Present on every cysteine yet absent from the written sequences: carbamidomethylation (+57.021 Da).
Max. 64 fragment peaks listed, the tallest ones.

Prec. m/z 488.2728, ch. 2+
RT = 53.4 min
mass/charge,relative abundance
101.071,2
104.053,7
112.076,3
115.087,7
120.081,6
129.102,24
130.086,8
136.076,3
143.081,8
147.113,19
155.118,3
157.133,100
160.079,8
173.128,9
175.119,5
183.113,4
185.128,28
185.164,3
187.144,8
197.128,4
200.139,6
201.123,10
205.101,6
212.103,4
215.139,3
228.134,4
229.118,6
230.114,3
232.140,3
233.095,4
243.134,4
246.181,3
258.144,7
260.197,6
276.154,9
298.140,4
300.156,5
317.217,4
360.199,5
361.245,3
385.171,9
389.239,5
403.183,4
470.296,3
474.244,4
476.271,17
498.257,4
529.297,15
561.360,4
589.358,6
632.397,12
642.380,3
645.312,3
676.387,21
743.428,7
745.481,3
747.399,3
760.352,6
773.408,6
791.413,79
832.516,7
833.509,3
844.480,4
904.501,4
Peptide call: ALDSISLEK (99%)
Formula: C42H74N10O16
Monoisotopic mass: 974.5284 Da
Error: +2.7 ppm
Share of listed intensity explained: 64%
Species: Marchantia polymorpha
Precursor neutral mass: 974.531 Da
Ion assignments: 129.102: y(1)-H2O | 130.086: y(1)-NH3 | 147.113: y(1) | 157.133: a(2) | 173.128: internal-SI-CO | 183.113: internal-SI-H2O | 185.128: b(2) | 201.123: internal-SI | 215.139: internal-LE-CO | 229.118: internal-LD | 243.134: internal-LE | 258.144: y(2)-H2O | 276.154: y(2) | 300.156: b(3) | 389.239: y(3) | 403.183: internal-DSIS | 476.271: y(4) | 589.358: y(5) | 676.387: y(6) | 773.408: y(7)-H2O | 791.413: y(7) | 904.501: y(8)

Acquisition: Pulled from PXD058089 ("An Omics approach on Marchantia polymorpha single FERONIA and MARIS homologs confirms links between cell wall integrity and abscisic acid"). Sample from Marchantia polymorpha. Recorded for this sample: run type: fraction series; material: thallus with rhizoids; pooled conditions: Tak-1, Tak-2, Mpfer-1, Mpmri-1; extract: strong cation exchange fractionation; fraction: SCX fraction 5. enzyme=trypsin. Instrument: Q Exactive Plus (fragmentation by HCD).